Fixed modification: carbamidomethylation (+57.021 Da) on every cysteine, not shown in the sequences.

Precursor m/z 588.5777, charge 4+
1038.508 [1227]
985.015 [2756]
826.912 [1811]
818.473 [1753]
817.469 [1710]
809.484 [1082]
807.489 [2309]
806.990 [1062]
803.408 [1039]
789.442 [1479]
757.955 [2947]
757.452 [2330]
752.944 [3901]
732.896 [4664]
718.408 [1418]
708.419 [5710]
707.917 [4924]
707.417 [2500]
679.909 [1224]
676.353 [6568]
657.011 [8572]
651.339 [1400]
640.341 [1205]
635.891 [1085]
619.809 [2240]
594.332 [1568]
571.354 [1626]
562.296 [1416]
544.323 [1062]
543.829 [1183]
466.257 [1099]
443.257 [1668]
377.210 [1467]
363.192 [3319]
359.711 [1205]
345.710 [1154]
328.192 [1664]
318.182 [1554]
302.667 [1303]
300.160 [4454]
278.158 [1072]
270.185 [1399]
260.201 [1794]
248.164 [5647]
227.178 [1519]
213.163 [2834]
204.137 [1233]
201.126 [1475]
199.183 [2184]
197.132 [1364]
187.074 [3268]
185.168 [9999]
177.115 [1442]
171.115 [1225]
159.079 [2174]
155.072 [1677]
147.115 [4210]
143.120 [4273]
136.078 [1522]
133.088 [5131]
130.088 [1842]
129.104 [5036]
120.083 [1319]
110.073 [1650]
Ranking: {"VIGLPGDKLEYKDDTLYINGK": "probable"}
Chemical formula: C107H171N25O34
Theoretical neutral mass: 2350.2420 Da
Share of listed intensity explained: 29%
Backbone bonds with an ion: 8 of 20
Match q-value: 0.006
From protein: Signal peptidase I (lepB, A0A1D2KW30)
Peak assignments:
| m/z | ion |
|---|---|
| 147.115 | y1+ |
| 204.137 | y2+ |
| 318.182 | y3+ |
| 594.332 | y5+ |
| 707.417 | y6+ |
| 985.015 | y17++ |
| 657.011 | y17+++ |
| 213.163 | b2+ |
| 270.185 | b3+ |
| 129.104 | y1-H2O+ |
| 130.088 | y1-NH3+ |
| 185.168 | a2+ |
| 640.341 | internal-PGDKLE |
| 136.078 | imm Y |

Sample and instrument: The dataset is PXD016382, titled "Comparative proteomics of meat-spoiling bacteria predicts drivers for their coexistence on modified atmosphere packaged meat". Recorded for this sample: material: bacterial cells; medium: meat simulation medium; time: exponential growth phase. Protease for the digest: trypsin. Instrument: Q Exactive HF-X, HCD.